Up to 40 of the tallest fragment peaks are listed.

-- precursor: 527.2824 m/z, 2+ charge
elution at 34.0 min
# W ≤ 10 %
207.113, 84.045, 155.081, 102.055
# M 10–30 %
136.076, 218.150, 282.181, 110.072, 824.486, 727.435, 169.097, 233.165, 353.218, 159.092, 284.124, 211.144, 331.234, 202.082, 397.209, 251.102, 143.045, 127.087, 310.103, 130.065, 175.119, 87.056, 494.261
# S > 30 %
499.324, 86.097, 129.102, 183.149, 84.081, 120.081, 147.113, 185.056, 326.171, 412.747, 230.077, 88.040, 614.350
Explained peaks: y1 +K 147.113, y2 +A 218.150, y3 +L 331.234, y5 +PA 499.324, y6 +D 614.350, y7 +L 727.435, y8 +P 824.486, y8++ 412.747, b2 +DN 230.077, y1-H2O 129.102, b3-NH3 310.103, a1 88.040, a2 202.082, internal PA 169.097, internal PL-CO 183.149, internal PL 211.144, internal PAL 282.181, internal DPA 284.124, internal PLD 326.171, internal PALA 353.218, internal LDPA 397.209, internal PLDPA 494.261, immonium K-NH3 84.081, immonium L/I 86.097, immonium N 87.056
Sequence: DNPLDPALAK [almost certain, 99%]
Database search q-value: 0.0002

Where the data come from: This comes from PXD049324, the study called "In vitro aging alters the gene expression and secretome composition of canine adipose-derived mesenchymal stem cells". Species of origin: Canis lupus familiaris. Experimental condition: strain: adipose-derived mesenchymal stem cells; material: secretome (conditioned culture medium); health: healthy donor; medium: serum-free DMEM low glucose, 48 h; extract: TCA/deoxycholate protein precipitation, trypsin digest. Proteins were subjected to digestion with trypsin. The mass spectrometer used for acquisition was Q Exactive Plus.